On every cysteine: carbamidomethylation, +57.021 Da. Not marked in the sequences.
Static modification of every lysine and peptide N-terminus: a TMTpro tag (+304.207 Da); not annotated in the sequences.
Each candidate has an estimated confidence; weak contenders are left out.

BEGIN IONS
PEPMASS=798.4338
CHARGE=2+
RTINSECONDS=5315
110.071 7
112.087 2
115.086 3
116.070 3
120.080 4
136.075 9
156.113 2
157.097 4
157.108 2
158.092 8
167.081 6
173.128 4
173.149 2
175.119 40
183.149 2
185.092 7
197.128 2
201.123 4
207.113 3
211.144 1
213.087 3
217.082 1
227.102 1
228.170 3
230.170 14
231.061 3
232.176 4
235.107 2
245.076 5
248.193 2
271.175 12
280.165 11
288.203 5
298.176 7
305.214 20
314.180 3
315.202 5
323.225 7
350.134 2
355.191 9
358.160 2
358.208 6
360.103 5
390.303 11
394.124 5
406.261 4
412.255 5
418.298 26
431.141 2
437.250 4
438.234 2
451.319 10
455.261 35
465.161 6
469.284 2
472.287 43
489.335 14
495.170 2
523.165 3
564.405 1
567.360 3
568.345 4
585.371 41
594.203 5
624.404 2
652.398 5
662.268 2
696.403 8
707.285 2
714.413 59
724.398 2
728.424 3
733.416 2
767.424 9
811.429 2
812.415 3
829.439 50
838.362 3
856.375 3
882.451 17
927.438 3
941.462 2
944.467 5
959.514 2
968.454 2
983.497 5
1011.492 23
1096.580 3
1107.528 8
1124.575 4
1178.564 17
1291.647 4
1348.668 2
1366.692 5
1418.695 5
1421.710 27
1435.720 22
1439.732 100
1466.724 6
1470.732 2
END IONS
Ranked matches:
* LAYDDEIPSLR (confidence 99%)
Mods: only the fixed ones; Molecular formula: C65[13C]7H115N15[15N]2O23; Calculated mass: 1594.8527 Da; Explained intensity: 66%; Neutral mass: 1594.853 Da; Residues the ladder does not order: P8-S9
Assignments: 714.413 is y6, 829.439 is y7, 472.287 is y4, 585.371 is y5, 175.119 is y1, 455.261 is y4-NH3, 418.298 is b1, 1011.492 is b6, 305.214 is whole tag, 882.451 is b5, 1178.564 is y10, 489.335 is b2, 271.175 is y2-NH3, 280.165 is internal-IPS-H2O, 390.303 is a1, 767.424 is b4, 136.075 is immonium Y, 158.092 is y1-NH3, 1107.528 is y9, 696.403 is y6-H2O, 185.092 is internal-PS, 298.176 is internal-IPS, 358.208 is y3-NH3, 167.081 is internal-PS-H2O, 465.161 is internal-AYDD, 983.497 is a6, 245.076 is internal-DE, 360.103 is internal-DDE, 288.203 is y2, 944.467 is y8, 652.398 is b3, 394.124 is internal-YDD, 201.123 is internal-SL, 157.097 is internal-PS-CO, 568.345 is y5-NH3, 1124.575 is b7, 173.128 is internal-SL-CO, 523.165 is internal-YDDE, 207.113 is internal-AY-CO, 812.415 is y7-NH3, 927.438 is y8-NH3, 231.061 is internal-DD, 1096.580 is a7, 567.360 is y5-H2O, 112.087 is immonium R-NH3, 811.429 is y7-H2O, 183.149 is internal-IP-CO, 350.134 is internal-AYD, 624.404 is a3, 235.107 is internal-AY, 157.108 is y1-H2O, 358.160 is internal-DEI, 211.144 is internal-IP, 217.082 is internal-DE-CO

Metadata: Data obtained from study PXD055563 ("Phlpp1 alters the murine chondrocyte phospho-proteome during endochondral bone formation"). Sample source (organism): Mus musculus. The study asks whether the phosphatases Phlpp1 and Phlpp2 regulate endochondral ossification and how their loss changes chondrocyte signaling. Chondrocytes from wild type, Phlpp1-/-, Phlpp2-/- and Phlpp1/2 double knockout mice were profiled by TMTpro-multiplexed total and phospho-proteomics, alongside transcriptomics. Sample conditions: material: chondrocytes; extract: total protein (unenriched); fraction: 09. The peptides result from digestion with trypsin. Instrument for these spectra: Orbitrap Fusion Lumos.